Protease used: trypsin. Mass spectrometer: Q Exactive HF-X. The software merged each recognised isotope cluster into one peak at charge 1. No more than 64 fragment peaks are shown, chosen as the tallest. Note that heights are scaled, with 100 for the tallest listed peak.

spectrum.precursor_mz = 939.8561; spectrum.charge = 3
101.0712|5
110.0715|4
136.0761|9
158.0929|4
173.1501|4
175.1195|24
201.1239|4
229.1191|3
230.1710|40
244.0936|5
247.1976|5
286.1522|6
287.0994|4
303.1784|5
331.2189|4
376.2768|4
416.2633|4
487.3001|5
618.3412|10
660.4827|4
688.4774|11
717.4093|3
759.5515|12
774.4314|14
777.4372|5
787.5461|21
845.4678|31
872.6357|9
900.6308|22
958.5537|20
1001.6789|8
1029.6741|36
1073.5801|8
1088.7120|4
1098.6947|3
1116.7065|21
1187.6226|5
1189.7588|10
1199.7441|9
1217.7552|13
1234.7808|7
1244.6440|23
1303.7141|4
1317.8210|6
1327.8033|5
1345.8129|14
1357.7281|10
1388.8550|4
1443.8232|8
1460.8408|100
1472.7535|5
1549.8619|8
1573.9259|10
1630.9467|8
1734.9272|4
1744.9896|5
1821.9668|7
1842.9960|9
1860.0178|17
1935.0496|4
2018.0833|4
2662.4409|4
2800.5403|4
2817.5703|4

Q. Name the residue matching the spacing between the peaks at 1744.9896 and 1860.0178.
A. Gap 115.0282: aspartate (D), residue mass 115.0269.

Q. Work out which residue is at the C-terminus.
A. R (arginine).

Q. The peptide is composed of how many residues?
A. Residue count: 22.

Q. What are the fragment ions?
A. 101.0712 is immonium Q; 158.0929 is y1-NH3; 175.1195 is y1; 201.1239 is int. DL-CO; 229.1191 is int. DL; 230.1710 is tag ion; 244.0936 is int. QD; 286.1522 is y2-NH3; 287.0994 is int. GND; 303.1784 is y2; 331.2189 is b1; 416.2633 is y3; 487.3001 is y4; 618.3412 is y5; 660.4827 is a2; 688.4774 is b2; 717.4093 is y6; 759.5515 is a3; 774.4314 is y7; 787.5461 is b3; 845.4678 is y8; 872.6357 is a4; 900.6308 is b4; 958.5537 is y9; 1001.6789 is a5; 1029.6741 is b5; 1073.5801 is y10; 1088.7120 is a6; 1098.6947 is b6-H2O; 1116.7065 is b6; 1187.6226 is y11; 1189.7588 is a7; 1199.7441 is b7-H2O; 1217.7552 is b7; 1244.6440 is y12; 1317.8210 is a8; 1327.8033 is b8-H2O; 1345.8129 is b8; 1357.7281 is y13; 1443.8232 is b9-NH3; 1460.8408 is b9; 1472.7535 is y14; 1573.9259 is b10; 1630.9467 is b11; 1744.9896 is b12; 1842.9960 is b13-NH3; 1860.0178 is b13; 2817.5703 is p

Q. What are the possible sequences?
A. (tmt)-TK(tmt)VIESTQDLGNDLAGVMALQR (confidence 99%)

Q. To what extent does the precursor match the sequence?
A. The mass error is -0.2 ppm, as the calculated m/z is 939.8563.

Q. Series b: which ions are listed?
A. b1, b2, b3, b4, b5, b6, b7, b8, b9, b10, b11, b12 and b13.

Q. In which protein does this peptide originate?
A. Spectrin beta chain, non-erythrocytic 1 (SPTBN1, Q01082), residues 975 to 996.

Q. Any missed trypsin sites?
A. 1 found, after K2.